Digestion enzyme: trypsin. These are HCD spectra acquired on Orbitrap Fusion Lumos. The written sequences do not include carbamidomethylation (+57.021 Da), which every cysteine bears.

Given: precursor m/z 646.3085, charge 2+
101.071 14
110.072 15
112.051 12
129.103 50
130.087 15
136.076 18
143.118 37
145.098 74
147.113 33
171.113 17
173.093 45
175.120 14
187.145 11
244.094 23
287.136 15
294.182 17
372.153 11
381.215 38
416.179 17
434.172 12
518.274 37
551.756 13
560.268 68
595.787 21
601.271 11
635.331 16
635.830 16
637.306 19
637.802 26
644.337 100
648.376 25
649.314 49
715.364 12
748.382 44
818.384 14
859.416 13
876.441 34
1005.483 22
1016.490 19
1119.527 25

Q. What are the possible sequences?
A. TANEQVMHSFK
P(correct): 99%

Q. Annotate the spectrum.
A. 101.071: Q immonium; 110.072: H immonium; 129.103: y1-18; 130.087: y1-17; 145.098: a2; 147.113: y1; 173.093: b2; 244.094: int(NE); 287.136: b3; 294.182: y2; 372.153: int(NEQ); 381.215: y3; 416.179: b4; 518.274: y4; 551.756: y9-17^2; 560.268: y9^2; 595.787: y10^2; 637.306: precursor-18^2; 637.802: precursor-17^2; 649.314: y5; 748.382: y6; 859.416: y7-17; 876.441: y7; 1005.483: y8; 1119.527: y9